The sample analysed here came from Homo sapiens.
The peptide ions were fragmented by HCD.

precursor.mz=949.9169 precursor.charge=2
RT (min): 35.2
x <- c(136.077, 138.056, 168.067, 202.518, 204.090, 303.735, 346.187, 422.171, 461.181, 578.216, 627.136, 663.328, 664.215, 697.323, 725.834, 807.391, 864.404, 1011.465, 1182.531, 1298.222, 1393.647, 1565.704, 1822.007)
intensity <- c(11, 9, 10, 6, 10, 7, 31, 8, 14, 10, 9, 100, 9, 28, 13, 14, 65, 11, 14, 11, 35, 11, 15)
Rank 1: NGYGGGPGGGNFGGSPGYGGGR - 0.90
Theoretical neutral mass: 1897.8092 Da
Precursor error: +5.3 ppm
Taxon: Homo sapiens
Observed mass: 1897.819 Da
Explained peaks: y4 = 346.187 | y7 = 663.328 | y10 = 864.404 | y11 = 1011.465 | y13 = 1182.531 | y16 = 1393.647 | y16++ = 697.323 | y17++ = 725.834 | imm(Y) = 136.077